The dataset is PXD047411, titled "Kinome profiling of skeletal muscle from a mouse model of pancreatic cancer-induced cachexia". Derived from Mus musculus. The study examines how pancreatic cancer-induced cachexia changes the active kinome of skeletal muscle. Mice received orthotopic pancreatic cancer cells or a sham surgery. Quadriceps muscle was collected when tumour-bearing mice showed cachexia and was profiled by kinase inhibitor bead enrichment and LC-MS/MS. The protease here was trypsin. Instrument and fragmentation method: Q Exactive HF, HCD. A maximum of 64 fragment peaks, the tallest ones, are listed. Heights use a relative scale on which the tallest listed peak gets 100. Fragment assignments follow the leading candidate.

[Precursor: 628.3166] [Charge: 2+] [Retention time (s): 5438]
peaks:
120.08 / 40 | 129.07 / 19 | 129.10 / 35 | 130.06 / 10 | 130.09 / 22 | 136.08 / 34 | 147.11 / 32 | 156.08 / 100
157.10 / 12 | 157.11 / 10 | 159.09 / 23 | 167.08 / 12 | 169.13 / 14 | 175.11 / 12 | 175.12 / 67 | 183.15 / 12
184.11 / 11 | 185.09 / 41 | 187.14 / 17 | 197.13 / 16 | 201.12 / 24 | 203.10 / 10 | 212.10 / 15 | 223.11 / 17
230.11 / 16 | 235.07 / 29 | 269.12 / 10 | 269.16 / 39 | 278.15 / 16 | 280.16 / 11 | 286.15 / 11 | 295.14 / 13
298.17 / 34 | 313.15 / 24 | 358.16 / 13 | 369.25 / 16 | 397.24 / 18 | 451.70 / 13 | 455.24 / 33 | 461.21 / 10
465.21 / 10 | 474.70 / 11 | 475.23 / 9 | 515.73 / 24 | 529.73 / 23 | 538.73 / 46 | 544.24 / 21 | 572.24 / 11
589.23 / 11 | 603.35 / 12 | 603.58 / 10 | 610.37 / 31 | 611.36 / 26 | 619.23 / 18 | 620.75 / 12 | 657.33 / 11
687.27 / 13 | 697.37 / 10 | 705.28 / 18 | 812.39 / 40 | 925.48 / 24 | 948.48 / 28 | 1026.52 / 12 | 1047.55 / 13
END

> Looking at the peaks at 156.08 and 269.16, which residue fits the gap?
Subtraction gives 113.08, which matches the residue mass of leucine or isoleucine (L/I) (113.08).

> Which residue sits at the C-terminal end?
H = histidine.

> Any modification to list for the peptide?
No reportable modification.

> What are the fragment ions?
  156.08 y1
  269.16 y2
  455.24 y3
  697.37 y5
  812.39 y6
  925.48 y7
  1026.52 y8
  129.07 b2
  230.11 b3
  212.10 b3-H2O
  313.15 b4-H2O
  358.16 int LDE
  159.09 Imm-W

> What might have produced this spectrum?
AGTTLDEIWLH, firm

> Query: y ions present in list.
y1, y2, y3, y5, y6, y7 and y8.